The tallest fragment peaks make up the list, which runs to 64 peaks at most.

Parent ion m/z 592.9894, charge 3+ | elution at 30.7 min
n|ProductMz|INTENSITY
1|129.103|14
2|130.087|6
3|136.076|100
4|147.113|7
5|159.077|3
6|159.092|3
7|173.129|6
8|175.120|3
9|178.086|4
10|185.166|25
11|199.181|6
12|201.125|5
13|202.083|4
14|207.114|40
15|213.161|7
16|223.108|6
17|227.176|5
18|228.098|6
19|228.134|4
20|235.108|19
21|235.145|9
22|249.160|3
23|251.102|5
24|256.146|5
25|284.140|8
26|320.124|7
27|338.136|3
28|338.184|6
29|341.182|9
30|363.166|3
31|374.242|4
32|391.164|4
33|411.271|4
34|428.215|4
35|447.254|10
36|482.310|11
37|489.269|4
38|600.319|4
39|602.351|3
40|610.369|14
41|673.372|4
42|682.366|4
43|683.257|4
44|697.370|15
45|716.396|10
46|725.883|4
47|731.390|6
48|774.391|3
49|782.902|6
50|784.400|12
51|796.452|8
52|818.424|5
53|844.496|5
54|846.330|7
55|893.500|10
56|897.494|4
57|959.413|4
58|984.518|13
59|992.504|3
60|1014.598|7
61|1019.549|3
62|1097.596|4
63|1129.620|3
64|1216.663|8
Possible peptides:
#1 VLNSFSDGLKNLDNLK | very strong
Chemical formula: C78H129N21O26
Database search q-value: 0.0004
Precursor neutral mass: 1775.946 Da
Interpreted peaks: {"147.113": "y1", "374.242": "y3", "489.269": "y4", "602.351": "y5", "716.396": "y6", "844.496": "y7", "1014.598": "y9", "1129.620": "y10", "1216.663": "y11", "682.366": "y12++", "725.883": "y13++", "782.902": "y14++", "213.161": "b2", "129.103": "y1-H2O", "130.087": "y1-NH3", "600.319": "y11-NH3++", "774.391": "y14-NH3++", "185.166": "a2"}

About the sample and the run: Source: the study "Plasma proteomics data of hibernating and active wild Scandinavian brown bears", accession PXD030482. Organism of origin: Ursus arctos arctos. Conditions of this sample: material: blood plasma (EDTA); extract: 50K MWCO filter permeate. The peptides result from digestion with trypsin. Spectra from Q Exactive HF, fragmentation method HCD.